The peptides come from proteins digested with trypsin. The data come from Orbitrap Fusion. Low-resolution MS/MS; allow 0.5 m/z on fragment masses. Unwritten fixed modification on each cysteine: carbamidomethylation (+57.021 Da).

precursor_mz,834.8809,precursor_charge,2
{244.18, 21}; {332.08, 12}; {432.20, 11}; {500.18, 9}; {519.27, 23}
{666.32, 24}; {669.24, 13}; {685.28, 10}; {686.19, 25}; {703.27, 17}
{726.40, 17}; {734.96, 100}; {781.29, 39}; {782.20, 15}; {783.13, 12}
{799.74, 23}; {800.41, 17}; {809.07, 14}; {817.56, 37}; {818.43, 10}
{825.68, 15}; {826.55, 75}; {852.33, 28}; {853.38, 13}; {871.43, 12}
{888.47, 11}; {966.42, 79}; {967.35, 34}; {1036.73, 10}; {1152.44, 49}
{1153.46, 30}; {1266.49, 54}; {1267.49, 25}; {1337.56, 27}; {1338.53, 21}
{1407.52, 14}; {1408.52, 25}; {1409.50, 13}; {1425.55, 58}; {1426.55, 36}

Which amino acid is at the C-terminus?
The residue is lysine (K).

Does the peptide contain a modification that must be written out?
Nope.

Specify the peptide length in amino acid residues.
The peptide is 15 residues long.

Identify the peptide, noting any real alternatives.
SIMANWNADFSGMPK
Match confidence: 99%
Lower-ranked matches: none in contention

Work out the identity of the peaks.
- y2, 244.18
- y4, 432.20
- y5, 519.27
- y6, 666.32
- y7, 781.29
- y8, 852.33
- y9, 966.42
- y10, 1152.44
- y11, 1266.49
- y12, 1337.56
- y12++, 669.24
- y13++, 734.96
- b3, 332.08
- b6, 703.27
- b8, 888.47
- b13, 1425.55
- b5-NH3, 500.18
- b6-H2O, 685.28
- b6-NH3, 686.19
- b8-NH3, 871.43
- b13-H2O, 1407.52
- b13-NH3, 1408.52
- parent-H2O++, 825.68
- y7 isotope, 782.20
- y8 isotope, 853.38
- y9 isotope, 967.35
- y10 isotope, 1153.46
- y11 isotope, 1267.49
- y12 isotope, 1338.53
- b13-NH3 isotope, 1409.50
- b13 isotope, 1426.55